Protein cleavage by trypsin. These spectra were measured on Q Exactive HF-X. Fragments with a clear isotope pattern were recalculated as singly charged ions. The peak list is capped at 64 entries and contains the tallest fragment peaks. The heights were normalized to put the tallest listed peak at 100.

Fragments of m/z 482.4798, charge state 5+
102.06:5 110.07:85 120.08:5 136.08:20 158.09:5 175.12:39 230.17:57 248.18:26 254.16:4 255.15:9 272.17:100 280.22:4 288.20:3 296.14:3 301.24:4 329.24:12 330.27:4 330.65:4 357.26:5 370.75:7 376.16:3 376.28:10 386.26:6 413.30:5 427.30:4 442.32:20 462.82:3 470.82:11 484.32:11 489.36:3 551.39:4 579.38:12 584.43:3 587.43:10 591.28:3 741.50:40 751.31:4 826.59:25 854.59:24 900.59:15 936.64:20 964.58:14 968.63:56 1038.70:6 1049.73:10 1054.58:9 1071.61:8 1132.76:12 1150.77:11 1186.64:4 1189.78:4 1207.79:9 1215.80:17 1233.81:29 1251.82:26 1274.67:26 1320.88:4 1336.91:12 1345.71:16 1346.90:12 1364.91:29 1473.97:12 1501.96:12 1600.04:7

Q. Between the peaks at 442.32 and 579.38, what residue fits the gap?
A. The residue matching the gap of 137.06 is histidine (H), residue mass 137.06.

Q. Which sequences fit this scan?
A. [TMT6plex]-VLHK[TMT6plex]LTTLHVYEEDPR
Confidence: 99%
Other contenders: none

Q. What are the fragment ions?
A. 175.12 = y1, 272.17 = y2, 329.24 = b1, 442.32 = b2, 579.38 = b3, 936.64 = b4, 1049.73 = b5, 1150.77 = b6, 1251.82 = b7, 1364.91 = b8, 1501.96 = b9, 158.09 = y1-NH3, 254.16 = y2-H2O, 255.15 = y2-NH3, 1132.76 = b6-H2O, 1233.81 = b7-H2O, 1346.90 = b8-H2O, 301.24 = a1, 551.39 = a3, 1336.91 = a8, 1473.97 = a9, 102.06 = imm(E), 110.07 = imm(H), 136.08 = imm(Y), 230.17 = intact tag

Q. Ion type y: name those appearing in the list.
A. y1 and y2.

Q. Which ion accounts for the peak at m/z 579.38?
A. The annotation at m/z 579.38 is b3, which stands for the first 3 residues (VLH), charge 1+.

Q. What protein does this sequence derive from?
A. tRNA endonuclease ANKZF1 (ANKZF1, Q9H8Y5), residues 339 to 354.

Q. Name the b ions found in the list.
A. b1, b2, b3, b4, b5, b6, b7, b8 and b9.